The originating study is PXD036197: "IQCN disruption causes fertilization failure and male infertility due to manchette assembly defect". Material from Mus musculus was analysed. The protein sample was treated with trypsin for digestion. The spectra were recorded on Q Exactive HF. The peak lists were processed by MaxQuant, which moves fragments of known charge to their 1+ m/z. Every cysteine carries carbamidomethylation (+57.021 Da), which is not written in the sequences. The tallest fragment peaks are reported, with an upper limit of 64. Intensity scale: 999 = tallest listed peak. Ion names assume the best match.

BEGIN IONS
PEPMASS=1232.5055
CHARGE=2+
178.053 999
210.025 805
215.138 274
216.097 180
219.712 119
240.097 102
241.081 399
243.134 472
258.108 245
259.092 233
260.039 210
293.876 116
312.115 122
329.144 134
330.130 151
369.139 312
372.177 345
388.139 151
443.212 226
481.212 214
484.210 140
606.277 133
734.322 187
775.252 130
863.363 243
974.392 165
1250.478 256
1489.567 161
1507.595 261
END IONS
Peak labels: 734.322: y6, 863.363: y7 +E, 1250.478: y10 +EEE, 1507.595: y12 +EQ, 243.134: b2 +LE, 372.177: b3 +E, 443.212: b4 +A, 974.392: y8-H2O, 1489.567: y12-H2O, 215.138: a2, 329.144: internal-EAQ, 330.130: internal-EEA
Best hit: LEEAQEQEEQEEEEEEEEAK (prob. 90%)
Mods: none | Monoisotopic mass: 2462.9933 Da | Precursor error: +1.3 ppm | Matched intensity: 38% | Backbone bonds with an ion: 7 of 19 | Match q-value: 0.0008 | Protein: Acrosin-binding protein (Acrbp, Q3V140) | Species: Mus musculus